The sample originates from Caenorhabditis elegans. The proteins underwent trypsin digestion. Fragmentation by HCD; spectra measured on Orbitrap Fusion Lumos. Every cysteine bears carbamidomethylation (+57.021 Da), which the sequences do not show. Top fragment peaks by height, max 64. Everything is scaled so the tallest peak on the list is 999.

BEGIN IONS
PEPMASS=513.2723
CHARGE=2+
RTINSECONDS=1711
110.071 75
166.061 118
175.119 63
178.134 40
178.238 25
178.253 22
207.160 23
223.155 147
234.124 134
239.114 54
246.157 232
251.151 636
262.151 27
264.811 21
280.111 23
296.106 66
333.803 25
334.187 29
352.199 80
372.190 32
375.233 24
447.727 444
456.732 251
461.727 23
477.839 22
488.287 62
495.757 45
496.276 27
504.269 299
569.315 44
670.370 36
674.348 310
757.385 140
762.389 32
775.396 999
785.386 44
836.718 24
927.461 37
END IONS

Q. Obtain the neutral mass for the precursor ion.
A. 1024.530 Da, where the mass equals 2 times (m/z − 1.00728).

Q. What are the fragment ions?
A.
175.119 → y1+
246.157 → y2+
488.287 → y4+
674.348 → y6+
775.396 → y7+
456.732 → y8++
251.151 → b2+
352.199 → b3+
757.385 → y7-H2O+
447.727 → y8-H2O++
334.187 → b3-H2O+
223.155 → a2+
504.269 → precursor-H2O++
239.114 → int(HT)
110.071 → imm. H

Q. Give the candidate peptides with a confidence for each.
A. LHTGEIEAR (0.99)